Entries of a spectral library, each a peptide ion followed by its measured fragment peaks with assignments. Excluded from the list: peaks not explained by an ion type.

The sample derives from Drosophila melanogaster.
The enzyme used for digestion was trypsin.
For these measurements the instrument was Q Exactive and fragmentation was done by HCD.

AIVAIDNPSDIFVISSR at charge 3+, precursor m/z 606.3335
120.081	100	imm. F
157.133	77	a2
175.119	26	y1
185.128	63	b2
201.123	11	internal-IS
229.117	9	internal-ID
282.108	10	internal-PSD-H2O
284.197	28	b3
300.119	15	internal-PSD
332.155	9	y3-NH3
349.183	36	y3
355.234	24	b4
462.266	64	y4
561.336	54	y5
708.404	60	y6
821.488	18	y7
936.513	20	y8
1023.544	9	y9
1120.598	18	y10
Match confidence: 0.99

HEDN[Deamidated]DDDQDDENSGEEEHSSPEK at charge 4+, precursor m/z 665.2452
101.071	33	imm. Q
102.055	39	imm. E
110.072	100	imm. H
129.102	73	y1-H2O
130.087	23	y1-NH3
147.113	31	y1
187.072	13	internal-GE
203.066	16	internal-DN[Deamidated]-CO
217.082	14	internal-ED-CO
231.061	36	internal-DN[Deamidated]
244.093	17	internal-DQ
245.077	16	internal-ED
267.109	40	b2
373.208	40	y3
382.135	17	b3
460.241	24	y4
497.159	21	b4
547.273	25	y5
564.745	26	y10(2+)
608.258	45	y11(2+)
612.190	47	b5
656.769	14	y12-NH3(2+)
684.336	19	y6
721.288	22	y13-NH3(2+)
727.217	52	b6
842.244	42	b7
942.412	14	y8
1128.485	21	y10
Match confidence: 0.98

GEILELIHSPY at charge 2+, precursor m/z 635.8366
102.055	16	imm. E
110.072	62	imm. H
136.076	20	imm. Y
159.076	49	a2
185.092	11	internal-SP
187.071	100	b2
199.180	38	internal-IL-CO
215.139	18	internal-EI-CO
225.098	74	internal-HS
227.175	22	internal-IL
243.134	37	internal-EI
251.150	25	internal-IH
272.160	21	a3
279.133	47	y2
300.155	83	b3
338.180	26	internal-IHS
356.218	27	internal-EIL
364.234	18	internal-LIH
366.166	28	y3
413.240	9	b4
451.266	21	internal-LIHS
469.302	9	internal-ILEL
485.213	37	y4-H2O
493.277	22	internal-ELIH
503.224	33	y4
729.393	9	y6
840.423	14	y7-H2O
858.435	18	y7
953.506	9	y8-H2O
971.515	15	y8
Match confidence: 0.99